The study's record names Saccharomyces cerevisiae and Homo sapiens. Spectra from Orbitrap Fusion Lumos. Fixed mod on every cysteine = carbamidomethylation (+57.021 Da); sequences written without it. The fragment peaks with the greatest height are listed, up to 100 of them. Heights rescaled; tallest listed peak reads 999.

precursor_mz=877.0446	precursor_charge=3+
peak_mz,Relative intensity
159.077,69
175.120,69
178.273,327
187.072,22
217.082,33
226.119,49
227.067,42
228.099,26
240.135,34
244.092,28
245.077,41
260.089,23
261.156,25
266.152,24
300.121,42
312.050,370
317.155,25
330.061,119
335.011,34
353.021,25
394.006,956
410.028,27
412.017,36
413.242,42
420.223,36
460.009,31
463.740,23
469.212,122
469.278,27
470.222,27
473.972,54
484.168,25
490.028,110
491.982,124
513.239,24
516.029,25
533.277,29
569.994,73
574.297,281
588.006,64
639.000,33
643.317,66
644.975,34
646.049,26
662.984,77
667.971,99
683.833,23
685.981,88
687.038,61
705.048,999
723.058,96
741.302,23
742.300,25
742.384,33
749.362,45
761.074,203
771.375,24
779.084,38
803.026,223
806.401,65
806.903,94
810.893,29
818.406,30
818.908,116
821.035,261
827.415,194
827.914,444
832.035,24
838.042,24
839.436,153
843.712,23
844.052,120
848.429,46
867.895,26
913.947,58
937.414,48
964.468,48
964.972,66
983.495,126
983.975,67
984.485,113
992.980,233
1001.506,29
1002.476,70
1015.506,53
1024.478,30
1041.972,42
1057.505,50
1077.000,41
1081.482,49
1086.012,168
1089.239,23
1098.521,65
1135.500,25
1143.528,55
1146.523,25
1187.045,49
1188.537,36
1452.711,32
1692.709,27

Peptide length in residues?
Its length is 26 residues.

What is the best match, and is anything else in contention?
#1 ASSDGEGTMSRPASVDGSPVS(+79.97)PSTNR (confidence 98%)

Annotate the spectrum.
  574.297 y5
  992.980 y20-H3PO4++
  1086.012 y22-H3PO4++
  839.436 y8-H3PO4
  983.495 y10-H3PO4
  469.212 y8++
  984.485 y10-H3PO4 13C
  175.120 y1
  159.077 b2
  643.317 y6-H3PO4
  964.972 y19-H3PO4++ 13C
  1098.521 y11-H3PO4
  913.947 y18-H3PO4++
  1143.528 y23-H3PO4++
  1057.505 y21-H3PO4++
  1081.482 y10
  1187.045 y24-H3PO4++
  964.468 y19-H3PO4++
  937.414 y8
  848.429 y17-H3PO4++
  1041.972 y20++
  420.223 y8-H3PO4++
  742.384 y7-H3PO4
  1452.711 y15-H3PO4
  244.092 internal GEG
  1692.709 b18
  470.222 internal PASVD
  228.099 b3-H2O
  741.302 y6
  463.740 y9-H3PO4++
  260.089 internal SDG

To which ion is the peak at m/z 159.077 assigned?
Identity of m/z 159.077: b2 - the first 2 residues (AS), charge 1+.

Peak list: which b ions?
b2 and b18.